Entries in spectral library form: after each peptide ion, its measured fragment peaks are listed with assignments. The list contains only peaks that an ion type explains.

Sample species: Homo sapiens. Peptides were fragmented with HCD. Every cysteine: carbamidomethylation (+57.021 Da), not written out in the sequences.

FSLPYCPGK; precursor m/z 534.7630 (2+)
{120.0807, 100.00} [imm. F]
{129.1020, 23.80} [y1-H2O]
{130.0863, 11.03} [y1-NH3]
{133.0425, 5.57} [imm. C(cam)]
{136.0755, 8.11} [imm. Y]
{147.1127, 14.56} [y1]
{173.1278, 7.49} [internal SL-CO]
{201.1239, 2.67} [internal SL]
{204.1343, 11.26} [y2]
{207.1123, 38.75} [a2]
{217.0969, 27.64} [b2-H2O]
{233.1275, 16.75} [internal PY-CO]
{235.1071, 32.52} [b2]
{261.1225, 22.79} [internal PY]
{283.1758, 3.33} [y3-H2O]
{301.1865, 80.32} [y3]
{330.1800, 8.16} [b3-H2O]
{361.1696, 32.32} [y6(2+)]
{421.1534, 57.86} [internal PYC]
{443.2071, 8.59} [y4-H2O]
{444.1949, 7.11} [y4-NH3]
{461.2176, 35.47} [y4]
{624.2802, 14.18} [y5]
{721.3318, 68.60} [y6]
{834.4139, 8.65} [y7]
{921.4393, 6.59} [y8]
Confidence in the match: near certain